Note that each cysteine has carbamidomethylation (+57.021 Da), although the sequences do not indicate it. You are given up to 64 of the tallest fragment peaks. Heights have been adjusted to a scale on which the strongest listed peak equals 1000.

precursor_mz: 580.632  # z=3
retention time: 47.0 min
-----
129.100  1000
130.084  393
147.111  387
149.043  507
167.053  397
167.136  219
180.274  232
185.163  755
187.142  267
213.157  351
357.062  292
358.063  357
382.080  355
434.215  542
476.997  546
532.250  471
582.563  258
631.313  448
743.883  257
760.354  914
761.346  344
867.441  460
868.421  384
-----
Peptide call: M[Oxidation]REVVELPM[Oxidation]LHPEK 90%
Molecular formula: C75H126N20O23S2; Calculated monoisotopic mass: 1738.8746 Da; Share of listed intensity explained: 41%; Source protein: 26S proteasome regulatory subunit 7 homolog A (RPT1A, Q9SSB5); Protein's organism: Arabidopsis thaliana; Measured neutral mass: 1738.874 Da
Fragment assignments:
mz,ion
129.100,y1-H2O
130.084,y1-NH3
147.111,y1
434.215,y7++
532.250,b4
631.313,b5
760.354,b6

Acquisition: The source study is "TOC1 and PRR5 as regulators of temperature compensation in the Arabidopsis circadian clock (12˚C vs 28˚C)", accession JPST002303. The sample analysed here came from Arabidopsis thaliana. Proteolysis: trypsin. The fragmentation method was HCD, and the measurements were made on Orbitrap Exploris 480.